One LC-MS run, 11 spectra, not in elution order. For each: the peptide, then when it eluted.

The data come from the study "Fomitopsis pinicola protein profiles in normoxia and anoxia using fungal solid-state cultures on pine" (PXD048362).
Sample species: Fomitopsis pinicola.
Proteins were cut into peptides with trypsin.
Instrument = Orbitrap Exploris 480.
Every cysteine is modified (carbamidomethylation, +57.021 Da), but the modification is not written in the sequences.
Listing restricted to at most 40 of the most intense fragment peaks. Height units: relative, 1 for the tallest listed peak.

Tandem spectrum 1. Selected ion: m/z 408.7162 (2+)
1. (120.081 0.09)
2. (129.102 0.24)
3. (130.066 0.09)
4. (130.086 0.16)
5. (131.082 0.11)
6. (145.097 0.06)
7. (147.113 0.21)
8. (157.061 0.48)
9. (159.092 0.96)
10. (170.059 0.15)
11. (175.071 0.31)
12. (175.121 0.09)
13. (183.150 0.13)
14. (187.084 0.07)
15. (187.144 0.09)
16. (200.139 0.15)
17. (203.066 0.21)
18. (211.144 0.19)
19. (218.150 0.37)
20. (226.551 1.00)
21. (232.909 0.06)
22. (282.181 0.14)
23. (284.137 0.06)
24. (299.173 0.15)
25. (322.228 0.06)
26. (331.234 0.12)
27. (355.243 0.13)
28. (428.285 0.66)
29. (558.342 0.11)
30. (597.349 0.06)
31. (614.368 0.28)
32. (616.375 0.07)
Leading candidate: SDWPLAK - firm, 99%
Peak annotations:
129.102 y1-H2O
130.086 y1-NH3
147.113 y1
159.092 W immonium
175.071 a2
183.150 internal PL-CO
200.139 y2-H2O
203.066 b2
211.144 internal PL
218.150 y2
282.181 internal PLA
284.137 internal WP
299.173 y5-NH3(2+)
331.234 y3
428.285 y4
614.368 y5
RT (min): 41.6

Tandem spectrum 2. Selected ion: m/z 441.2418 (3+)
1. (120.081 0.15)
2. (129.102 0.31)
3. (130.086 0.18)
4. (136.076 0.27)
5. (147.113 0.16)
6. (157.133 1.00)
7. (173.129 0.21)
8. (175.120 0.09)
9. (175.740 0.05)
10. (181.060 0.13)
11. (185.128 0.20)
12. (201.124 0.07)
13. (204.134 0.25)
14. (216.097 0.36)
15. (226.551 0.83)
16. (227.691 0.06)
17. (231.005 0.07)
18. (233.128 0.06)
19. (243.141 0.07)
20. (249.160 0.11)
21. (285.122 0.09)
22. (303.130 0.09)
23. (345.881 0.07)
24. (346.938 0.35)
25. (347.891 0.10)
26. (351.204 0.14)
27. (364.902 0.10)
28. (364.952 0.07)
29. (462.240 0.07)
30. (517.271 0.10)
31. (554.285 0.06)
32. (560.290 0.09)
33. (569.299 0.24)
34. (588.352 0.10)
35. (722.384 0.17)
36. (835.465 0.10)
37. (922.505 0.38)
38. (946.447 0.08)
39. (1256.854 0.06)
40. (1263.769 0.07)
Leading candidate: ALSQSLNKEFGK - firm, 99%
Peak annotations:
120.081 F immonium
129.102 y1-H2O
130.086 y1-NH3
147.113 y1
157.133 a2
173.129 internal LS-CO
185.128 b2
201.124 internal LS
204.134 y2
216.097 internal SQ
303.130 internal SQS
351.204 y3
462.240 y4-H2O
517.271 y9-NH3(2+)
560.290 y10-H2O(2+)
569.299 y10(2+)
722.384 y6
835.465 y7
922.505 y8
RT (min): 28.1

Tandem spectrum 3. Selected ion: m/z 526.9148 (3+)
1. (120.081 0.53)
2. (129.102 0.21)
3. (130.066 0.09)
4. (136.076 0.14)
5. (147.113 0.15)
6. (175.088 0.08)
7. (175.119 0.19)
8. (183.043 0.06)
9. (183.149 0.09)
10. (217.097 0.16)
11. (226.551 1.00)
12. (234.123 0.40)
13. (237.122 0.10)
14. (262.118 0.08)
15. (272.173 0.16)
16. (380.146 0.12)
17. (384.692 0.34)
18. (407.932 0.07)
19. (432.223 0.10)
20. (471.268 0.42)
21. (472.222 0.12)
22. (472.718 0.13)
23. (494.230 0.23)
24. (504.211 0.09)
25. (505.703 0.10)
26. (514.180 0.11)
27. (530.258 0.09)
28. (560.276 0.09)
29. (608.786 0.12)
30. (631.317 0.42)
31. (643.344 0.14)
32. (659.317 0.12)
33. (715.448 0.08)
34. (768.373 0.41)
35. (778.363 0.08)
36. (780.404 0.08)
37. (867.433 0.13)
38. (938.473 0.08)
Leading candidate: NFTYDAVHAQGAER - firm, 99%
Peak annotations:
120.081 F immonium
136.076 Y immonium
175.119 y1
234.123 a2
262.118 b2
380.146 internal TYD
384.692 y7(2+)
432.223 y4
560.276 y5
608.786 y11(2+)
631.317 y6
659.317 y12(2+)
768.373 y7
867.433 y8
938.473 y9
RT (min): 29.3

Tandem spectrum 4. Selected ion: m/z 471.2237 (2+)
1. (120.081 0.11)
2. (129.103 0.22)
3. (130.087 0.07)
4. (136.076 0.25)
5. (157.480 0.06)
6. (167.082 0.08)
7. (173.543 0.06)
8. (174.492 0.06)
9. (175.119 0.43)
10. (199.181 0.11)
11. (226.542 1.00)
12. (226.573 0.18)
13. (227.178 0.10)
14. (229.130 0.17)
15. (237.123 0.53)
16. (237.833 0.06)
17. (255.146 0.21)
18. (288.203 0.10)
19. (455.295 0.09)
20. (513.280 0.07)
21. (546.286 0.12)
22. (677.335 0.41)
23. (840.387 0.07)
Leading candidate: TYMEELR - firm, 99%
Peak annotations:
136.076 Y immonium
175.119 y1
237.123 a2
288.203 y2
546.286 y4
677.335 y5
840.387 y6
RT (min): 33.5

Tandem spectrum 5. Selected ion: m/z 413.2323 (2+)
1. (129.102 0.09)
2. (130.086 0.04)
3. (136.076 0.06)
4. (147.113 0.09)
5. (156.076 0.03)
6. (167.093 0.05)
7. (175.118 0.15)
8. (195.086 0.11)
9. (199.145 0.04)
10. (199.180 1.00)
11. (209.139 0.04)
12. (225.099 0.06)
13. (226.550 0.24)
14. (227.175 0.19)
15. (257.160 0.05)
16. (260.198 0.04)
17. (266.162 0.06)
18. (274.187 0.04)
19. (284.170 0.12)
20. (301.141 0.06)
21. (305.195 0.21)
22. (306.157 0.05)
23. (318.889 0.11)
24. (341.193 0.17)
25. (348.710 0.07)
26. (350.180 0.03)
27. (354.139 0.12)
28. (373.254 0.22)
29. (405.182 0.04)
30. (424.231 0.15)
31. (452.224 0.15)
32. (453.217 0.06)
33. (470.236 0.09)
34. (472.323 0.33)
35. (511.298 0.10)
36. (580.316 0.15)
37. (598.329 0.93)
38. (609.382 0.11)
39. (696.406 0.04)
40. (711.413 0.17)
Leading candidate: (ac)-SSHVVVR - firm, 99%
Peak annotations:
175.118 y1
257.160 y2-NH3
274.187 y2
305.195 y5(2+)
348.710 y6(2+)
354.139 b3
373.254 y3
472.323 y4
609.382 y5
696.406 y6
RT (min): 16.7

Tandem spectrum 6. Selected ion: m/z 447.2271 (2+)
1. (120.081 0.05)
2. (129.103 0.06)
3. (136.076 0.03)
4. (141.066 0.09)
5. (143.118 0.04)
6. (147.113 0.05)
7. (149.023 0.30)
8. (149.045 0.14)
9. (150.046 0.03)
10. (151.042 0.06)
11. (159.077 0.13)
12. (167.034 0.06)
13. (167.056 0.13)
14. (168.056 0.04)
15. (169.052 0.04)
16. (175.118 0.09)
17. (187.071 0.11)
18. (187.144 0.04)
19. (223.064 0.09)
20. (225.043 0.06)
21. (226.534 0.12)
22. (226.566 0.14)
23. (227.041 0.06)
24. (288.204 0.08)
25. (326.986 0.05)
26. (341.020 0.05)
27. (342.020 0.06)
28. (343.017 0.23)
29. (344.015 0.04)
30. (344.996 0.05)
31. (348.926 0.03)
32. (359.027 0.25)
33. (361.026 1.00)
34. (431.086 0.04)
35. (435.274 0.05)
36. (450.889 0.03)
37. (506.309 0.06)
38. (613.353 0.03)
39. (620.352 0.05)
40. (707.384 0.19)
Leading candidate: GESNAFLR - firm, 99%
Peak annotations:
120.081 F immonium
159.077 a2
175.118 y1
187.071 b2
288.204 y2
435.274 y3
506.309 y4
620.352 y5
707.384 y6
RT (min): 26.8

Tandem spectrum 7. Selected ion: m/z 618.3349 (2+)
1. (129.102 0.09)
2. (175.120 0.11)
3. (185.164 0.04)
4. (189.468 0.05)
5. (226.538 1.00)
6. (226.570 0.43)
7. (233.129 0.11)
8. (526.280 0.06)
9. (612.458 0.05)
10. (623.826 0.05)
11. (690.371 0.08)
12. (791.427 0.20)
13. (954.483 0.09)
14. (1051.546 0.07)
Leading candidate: IAPYTTLAETR - firm, 99%
Peak annotations:
175.120 y1
526.280 y9(2+)
690.371 y6
791.427 y7
954.483 y8
1051.546 y9
RT (min): 44.5

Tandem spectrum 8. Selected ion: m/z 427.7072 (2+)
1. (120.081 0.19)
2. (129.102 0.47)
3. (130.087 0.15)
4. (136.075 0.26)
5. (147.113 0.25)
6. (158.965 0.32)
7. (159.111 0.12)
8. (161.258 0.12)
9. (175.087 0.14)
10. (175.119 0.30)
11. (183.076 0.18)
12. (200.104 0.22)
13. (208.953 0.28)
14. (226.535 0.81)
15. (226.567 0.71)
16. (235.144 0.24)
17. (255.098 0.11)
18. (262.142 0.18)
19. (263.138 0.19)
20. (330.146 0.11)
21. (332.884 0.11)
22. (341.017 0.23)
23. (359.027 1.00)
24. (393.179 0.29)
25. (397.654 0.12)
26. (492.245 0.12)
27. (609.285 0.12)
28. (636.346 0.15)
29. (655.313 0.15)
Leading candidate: AQYVMDK - firm, 99%
Peak annotations:
129.102 y1-H2O
130.087 y1-NH3
136.075 Y immonium
147.113 y1
183.076 b2-NH3
200.104 b2
262.142 y2
393.179 y3
492.245 y4
655.313 y5
RT (min): 18.2

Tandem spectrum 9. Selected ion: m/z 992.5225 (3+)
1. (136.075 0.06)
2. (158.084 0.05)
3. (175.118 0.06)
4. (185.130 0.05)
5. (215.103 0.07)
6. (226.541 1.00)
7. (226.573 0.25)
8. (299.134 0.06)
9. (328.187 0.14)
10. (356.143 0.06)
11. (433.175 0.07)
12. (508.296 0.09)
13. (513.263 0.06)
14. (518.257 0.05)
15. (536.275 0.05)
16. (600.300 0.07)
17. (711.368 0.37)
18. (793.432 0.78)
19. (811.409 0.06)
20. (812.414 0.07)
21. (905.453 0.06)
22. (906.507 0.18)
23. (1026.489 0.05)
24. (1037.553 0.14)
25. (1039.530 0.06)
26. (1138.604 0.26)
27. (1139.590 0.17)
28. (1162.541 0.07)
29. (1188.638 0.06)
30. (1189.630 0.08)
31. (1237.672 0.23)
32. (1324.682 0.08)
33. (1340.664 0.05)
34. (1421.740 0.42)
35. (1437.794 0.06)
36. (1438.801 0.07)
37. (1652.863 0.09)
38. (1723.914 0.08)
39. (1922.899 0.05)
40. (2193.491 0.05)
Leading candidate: VDIANSPEEALLASQTVVTMLPSTPHVR - firm, 99%
Peak annotations:
175.118 y1
185.130 internal IA
215.103 b2
299.134 internal NSP
328.187 b3
356.143 internal PEE
508.296 y4
513.263 b5
600.300 b6
793.432 y7
906.507 y8
1026.489 b10
1037.553 y9
1138.604 y10
1188.638 y22(2+)
1237.672 y11
1324.682 y25(2+)
1437.794 y13
1438.801 y13 M+1
1652.863 y15
1723.914 y16
RT (min): 95.6

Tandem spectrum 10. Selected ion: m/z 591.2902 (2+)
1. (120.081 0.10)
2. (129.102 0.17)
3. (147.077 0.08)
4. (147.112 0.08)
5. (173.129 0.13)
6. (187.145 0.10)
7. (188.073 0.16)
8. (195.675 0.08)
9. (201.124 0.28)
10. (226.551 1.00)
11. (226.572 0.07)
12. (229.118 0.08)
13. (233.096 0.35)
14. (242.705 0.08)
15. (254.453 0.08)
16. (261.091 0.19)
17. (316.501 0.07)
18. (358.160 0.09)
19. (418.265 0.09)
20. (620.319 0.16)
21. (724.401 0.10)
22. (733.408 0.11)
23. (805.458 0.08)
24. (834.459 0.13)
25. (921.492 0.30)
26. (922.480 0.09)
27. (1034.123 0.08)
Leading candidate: MESTLSDLGTK - firm, 99%
Peak annotations:
129.102 y1-H2O
147.112 y1
233.096 a2
261.091 b2
418.265 y4
620.319 y6
733.408 y7
834.459 y8
921.492 y9
RT (min): 37.0

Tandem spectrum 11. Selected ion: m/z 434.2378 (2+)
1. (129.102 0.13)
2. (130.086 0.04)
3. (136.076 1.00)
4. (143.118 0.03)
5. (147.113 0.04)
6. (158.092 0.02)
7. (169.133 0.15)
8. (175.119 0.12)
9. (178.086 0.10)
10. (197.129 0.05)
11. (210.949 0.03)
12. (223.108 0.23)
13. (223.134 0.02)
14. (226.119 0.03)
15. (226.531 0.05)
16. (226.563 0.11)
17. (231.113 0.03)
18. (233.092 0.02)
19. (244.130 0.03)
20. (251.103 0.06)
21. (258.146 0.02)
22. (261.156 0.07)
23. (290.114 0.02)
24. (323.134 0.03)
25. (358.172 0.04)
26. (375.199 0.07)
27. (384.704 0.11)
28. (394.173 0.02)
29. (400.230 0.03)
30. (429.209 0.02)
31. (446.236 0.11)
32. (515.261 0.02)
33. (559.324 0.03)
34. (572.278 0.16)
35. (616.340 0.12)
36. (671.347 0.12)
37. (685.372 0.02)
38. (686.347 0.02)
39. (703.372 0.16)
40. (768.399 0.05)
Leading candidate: VPVGDQPR - firm, 99%
Peak annotations:
158.092 y1-NH3
169.133 a2
175.119 y1
197.129 b2
384.704 y7(2+)
400.230 y3
515.261 y4
572.278 y5
671.347 y6
768.399 y7
Probably mixed in: YSGLANNK (2+, m/z 433.72): y1 147.113, b2 251.103, y2 261.156, y3 375.199, y4 446.236, y5 559.324, y6 616.340, y7 703.372
RT (min): 12.9